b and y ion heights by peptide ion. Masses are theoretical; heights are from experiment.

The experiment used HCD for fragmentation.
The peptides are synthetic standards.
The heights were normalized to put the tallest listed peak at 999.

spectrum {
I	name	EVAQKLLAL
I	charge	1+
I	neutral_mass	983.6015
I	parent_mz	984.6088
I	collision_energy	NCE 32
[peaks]
229.118 <240> = b2
300.155 <140> = b3
428.214 <330> = b4
556.309 <240> = b5
557.402 <190> = y5
669.393 <999> = b6
685.461 <40> = y6
756.498 <40> = y7
782.477 <549> = b7
853.514 <280> = b8
}

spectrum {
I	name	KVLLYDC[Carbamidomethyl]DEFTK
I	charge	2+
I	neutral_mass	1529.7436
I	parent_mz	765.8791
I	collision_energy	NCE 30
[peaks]
147.113 <166> = y1
228.171 <242> = b2
248.160 <242> = y2
341.255 <242> = b3
395.229 <212> = y3
454.339 <242> = b4
524.271 <242> = y4
617.402 <106> = b5
639.298 <61> = y5
732.429 <106> = b6
799.329 <333> = y6
914.356 <500> = y7
1007.487 <121> = b8
1077.419 <999> = y8
1136.529 <121> = b9
1190.503 <666> = y9
1283.598 <106> = b10
1303.588 <953> = y10
1384.645 <61> = b11
1402.656 <257> = y11
}

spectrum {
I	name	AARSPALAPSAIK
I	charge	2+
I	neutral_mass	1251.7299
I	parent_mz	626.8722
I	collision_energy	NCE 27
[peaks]
147.113 <420> = y1
260.197 <270> = y2
299.183 <130> = b3
331.234 <90> = y3
369.716 <110> = b8++
386.215 <60> = b4
418.243 <90> = b9++
461.759 <190> = b10++
497.277 <210> = b11++
515.319 <509> = y5
553.819 <100> = b12++
554.305 <90> = b6
555.835 <10> = y11++
586.356 <170> = y6
667.389 <260> = b7
699.440 <20> = y7
738.426 <999> = b8
867.530 <100> = y9
922.510 <80> = b10
954.562 <100> = y10
993.548 <559> = b11
1106.632 <420> = b12
}

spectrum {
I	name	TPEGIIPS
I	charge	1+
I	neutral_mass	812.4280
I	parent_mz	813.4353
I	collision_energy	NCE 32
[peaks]
199.108 <90> = b2
203.103 <170> = y2
316.187 <80> = y3
328.150 <120> = b3
385.172 <529> = b4
498.256 <999> = b5
611.340 <360> = b6
}

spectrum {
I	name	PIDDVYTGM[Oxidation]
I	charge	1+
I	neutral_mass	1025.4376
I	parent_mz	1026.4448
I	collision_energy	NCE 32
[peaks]
166.053 <80> = y1
211.144 <130> = b2
223.075 <150> = y2
324.122 <120> = y3
326.171 <280> = b3
441.198 <999> = b4
487.186 <110> = y4
540.266 <360> = b5
586.254 <20> = y5
703.330 <120> = b6
804.377 <30> = b7
861.399 <20> = b8
}

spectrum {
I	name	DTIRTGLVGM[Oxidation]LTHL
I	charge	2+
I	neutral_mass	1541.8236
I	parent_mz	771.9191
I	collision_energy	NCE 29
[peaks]
132.102 <50> = y1
269.161 <999> = y2
370.208 <300> = y3
483.293 <50> = y4
486.267 <100> = b4
530.776 <100> = b10++
587.315 <100> = b5
637.842 <150> = b12++
687.349 <150> = y6
706.372 <500> = b13++
714.406 <300> = y13++
757.420 <150> = b7
856.489 <250> = b8
913.510 <100> = b9
1057.571 <50> = y10
1060.546 <100> = b10
1173.630 <150> = b11
1274.677 <300> = b12
}

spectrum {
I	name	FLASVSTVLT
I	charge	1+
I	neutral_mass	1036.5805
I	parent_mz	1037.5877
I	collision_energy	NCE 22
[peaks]
261.160 <23> = b2
332.197 <45> = b3
419.229 <68> = b4
518.297 <318> = b5
520.298 <114> = y5
605.329 <182> = b6
706.377 <386> = b7
777.435 <204> = y8
805.445 <999> = b8
890.519 <68> = y9
918.529 <568> = b9
}

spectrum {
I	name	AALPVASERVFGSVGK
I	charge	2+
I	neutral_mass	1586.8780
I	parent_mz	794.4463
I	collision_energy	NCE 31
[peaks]
143.081 <60> = b2
147.113 <60> = y1
204.134 <200> = y2
256.166 <60> = b3
303.203 <40> = y3
353.218 <30> = b4
390.235 <20> = y4
447.256 <50> = y5
452.287 <20> = b5
568.807 <50> = y11++
594.325 <30> = y6
618.341 <20> = y12++
666.867 <999> = y13++
723.409 <150> = y14++
739.398 <10> = b8
758.928 <20> = y15++
849.494 <30> = y8
895.500 <20> = b9
978.537 <40> = y9
1065.569 <110> = y10
1136.606 <180> = y11
1141.636 <20> = b11
1198.658 <10> = b12
1235.674 <80> = y12
1285.690 <30> = b13
1332.727 <440> = y13
1384.758 <50> = b14
1441.780 <20> = b15
}